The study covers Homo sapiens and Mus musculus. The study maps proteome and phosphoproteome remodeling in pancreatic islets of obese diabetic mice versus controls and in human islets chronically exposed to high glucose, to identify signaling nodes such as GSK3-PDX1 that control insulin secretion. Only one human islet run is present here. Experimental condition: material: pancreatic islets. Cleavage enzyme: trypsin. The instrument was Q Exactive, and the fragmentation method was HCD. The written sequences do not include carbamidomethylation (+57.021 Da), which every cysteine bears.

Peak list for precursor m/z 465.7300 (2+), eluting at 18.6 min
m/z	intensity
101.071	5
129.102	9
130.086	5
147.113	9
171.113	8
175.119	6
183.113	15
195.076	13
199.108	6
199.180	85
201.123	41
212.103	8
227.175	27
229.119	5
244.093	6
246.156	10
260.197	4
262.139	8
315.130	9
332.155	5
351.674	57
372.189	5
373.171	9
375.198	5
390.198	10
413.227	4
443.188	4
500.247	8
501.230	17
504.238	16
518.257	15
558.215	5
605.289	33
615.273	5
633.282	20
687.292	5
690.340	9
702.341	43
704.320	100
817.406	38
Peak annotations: 175.119 is y1 +R, 246.156 is y2 +A, 375.198 is y3 +E, 504.238 is y4 +E, 605.289 is y5 +T, 702.341 is y6 +P, 351.674 is y6^2+, 229.119 is b2 +EV, 201.123 is a2
Possible sequences:
#1 EVPTEEAR (prob. 99%)
Matched intensity: 31% | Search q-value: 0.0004 | Protein match: Ras-related protein Rab-25 (RAB25, P57735) | Protein positions: 134-141 | Organism: Homo sapiens